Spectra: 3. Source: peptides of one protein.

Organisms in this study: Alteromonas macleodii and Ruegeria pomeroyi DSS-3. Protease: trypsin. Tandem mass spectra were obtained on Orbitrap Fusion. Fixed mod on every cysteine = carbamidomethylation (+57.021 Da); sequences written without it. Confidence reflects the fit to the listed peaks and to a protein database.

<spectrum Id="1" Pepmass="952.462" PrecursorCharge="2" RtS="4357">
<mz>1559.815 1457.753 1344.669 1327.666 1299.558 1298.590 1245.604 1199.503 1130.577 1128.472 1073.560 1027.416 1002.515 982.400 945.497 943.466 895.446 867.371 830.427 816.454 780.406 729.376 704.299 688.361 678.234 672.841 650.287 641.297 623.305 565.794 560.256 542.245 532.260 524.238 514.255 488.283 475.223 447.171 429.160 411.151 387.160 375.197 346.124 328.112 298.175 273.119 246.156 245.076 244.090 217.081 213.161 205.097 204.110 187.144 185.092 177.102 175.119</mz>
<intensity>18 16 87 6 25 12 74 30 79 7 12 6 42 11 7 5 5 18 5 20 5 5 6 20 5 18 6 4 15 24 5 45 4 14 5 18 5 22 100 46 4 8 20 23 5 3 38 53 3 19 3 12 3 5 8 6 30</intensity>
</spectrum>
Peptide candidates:
* DETTIVDGAGEKAEIEAR: 0.99
Peak annotations:
y1	175.119
internal-IV	213.161
a2	217.081
internal-DGA	244.090
b2	245.076
y2	246.156
b3-18	328.112
b3	346.124
y3	375.197
b4-18	429.160
b4	447.171
y4	488.283
a5	532.260
b5-18	542.245
b5	560.256
y11^2	565.794
y12^2	623.305
y13^2	672.841
y6	688.361
y14^2	729.376
y7	816.454
y16^2	830.427
p-18^2	943.466
y8	945.497
y9	1002.515
y10	1073.560
y11	1130.577
y12	1245.604
y13	1344.669
y14	1457.753

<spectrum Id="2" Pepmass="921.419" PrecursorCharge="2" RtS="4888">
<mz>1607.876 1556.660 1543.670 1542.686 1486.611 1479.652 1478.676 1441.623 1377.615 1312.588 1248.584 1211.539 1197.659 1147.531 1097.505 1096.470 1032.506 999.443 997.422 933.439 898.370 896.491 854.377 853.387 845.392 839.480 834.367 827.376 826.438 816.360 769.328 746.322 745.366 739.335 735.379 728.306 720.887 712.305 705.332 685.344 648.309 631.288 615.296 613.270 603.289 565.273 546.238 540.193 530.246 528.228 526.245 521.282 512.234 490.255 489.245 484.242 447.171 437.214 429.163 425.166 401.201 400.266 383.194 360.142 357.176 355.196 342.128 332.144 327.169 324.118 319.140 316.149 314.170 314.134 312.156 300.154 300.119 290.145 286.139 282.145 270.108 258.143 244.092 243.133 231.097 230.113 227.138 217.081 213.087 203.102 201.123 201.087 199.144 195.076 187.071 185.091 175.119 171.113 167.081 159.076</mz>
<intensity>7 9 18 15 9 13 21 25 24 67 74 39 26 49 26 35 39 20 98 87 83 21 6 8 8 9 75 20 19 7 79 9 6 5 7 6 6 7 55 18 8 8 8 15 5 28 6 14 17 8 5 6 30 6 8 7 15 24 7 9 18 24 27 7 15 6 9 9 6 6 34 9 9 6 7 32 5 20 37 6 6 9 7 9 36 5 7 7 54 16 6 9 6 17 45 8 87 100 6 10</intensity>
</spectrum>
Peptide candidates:
* GLETETDVVEGM[Oxidation]QFDR: 0.90
Peak annotations:
internal-EG-28	159.076
b2	171.113
y1	175.119
internal-EG	187.071
internal-VV	199.144
internal-ET-28	203.102
internal-ET-18	213.087
internal-TD	217.081
internal-ET	231.097
internal-LE	243.133
b3-18	282.145
internal-VEG	286.139
y2	290.145
b3	300.154
internal-TET-18	314.134
internal-DVV	314.170
internal-TDV	316.149
internal-TET	332.144
internal-ETE-18	342.128
internal-ETE	360.142
b4-18	383.194
b4	401.201
y3	437.214
internal-TETD	447.171
b5-18	512.234
b5	530.246
y4	565.273
b6	631.288
y5-64	648.309
y6-64	705.332
y5	712.305
b7-18	728.306
b7	746.322
y6	769.328
b8-18	827.376
y7-64	834.367
b8	845.392
y7	898.370
y8-64	933.439
y8	997.422
y9-64	1032.506
y10-64	1147.531
y10	1211.539
y11-64	1248.584
y11	1312.588
y12	1441.623
y13-64	1478.676
y13	1542.686

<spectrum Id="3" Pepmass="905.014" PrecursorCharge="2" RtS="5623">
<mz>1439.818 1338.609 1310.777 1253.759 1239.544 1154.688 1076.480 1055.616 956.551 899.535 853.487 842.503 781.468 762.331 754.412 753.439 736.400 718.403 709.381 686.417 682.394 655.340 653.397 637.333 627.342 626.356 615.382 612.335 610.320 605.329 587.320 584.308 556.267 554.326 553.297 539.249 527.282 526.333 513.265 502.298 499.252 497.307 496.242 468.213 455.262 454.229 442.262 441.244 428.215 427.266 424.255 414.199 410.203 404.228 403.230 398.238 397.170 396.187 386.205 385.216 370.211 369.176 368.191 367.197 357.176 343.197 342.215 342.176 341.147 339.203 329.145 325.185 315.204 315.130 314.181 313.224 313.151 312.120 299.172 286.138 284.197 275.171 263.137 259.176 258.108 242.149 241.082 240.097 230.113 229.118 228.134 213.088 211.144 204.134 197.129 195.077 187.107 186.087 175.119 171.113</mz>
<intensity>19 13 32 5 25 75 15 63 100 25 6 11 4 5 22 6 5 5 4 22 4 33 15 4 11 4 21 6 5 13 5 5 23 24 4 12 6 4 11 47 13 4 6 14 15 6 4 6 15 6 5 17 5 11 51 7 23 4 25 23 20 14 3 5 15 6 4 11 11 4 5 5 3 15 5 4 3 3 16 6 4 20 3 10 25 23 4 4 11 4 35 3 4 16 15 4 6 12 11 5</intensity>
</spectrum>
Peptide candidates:
* AAVQEGVVVGGGVALVQAGK: 0.99
Peak annotations:
internal-AV	171.113
y2-17	187.107
y2	204.134
internal-VQ	228.134
internal-QE-28	230.113
internal-QE-18	240.097
b3	242.149
internal-QE	258.108
y3	275.171
internal-VAL	284.197
internal-EGV	286.138
internal-AVQ	299.172
internal-QEG	315.130
a4	342.215
internal-VQE	357.176
b4	370.211
y4-17	386.205
y4	403.230
internal-VQEG	414.199
internal-AVQE	428.215
b5	499.252
y5	502.298
b6-17	539.249
b6	556.267
y6	615.382
a7	627.342
b7-18	637.333
b7	655.340
y7	686.417
b8-18	736.400
b8	754.412
y9	842.503
b9	853.487
y10	899.535
y11	956.551
y12	1055.616
y13	1154.688
y14	1253.759
y15	1310.777
y16	1439.818

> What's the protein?
Chaperonin GroEL (groEL, Q5LV15, Ruegeria pomeroyi).

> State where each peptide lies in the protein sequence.
GLETETDVVEGMQFDR (182-197), DETTIVDGAGEKAEIEAR (328-345), AAVQEGVVVGGGVALVQAGK (405-424).

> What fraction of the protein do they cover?
54 of 546 residues covered (10%).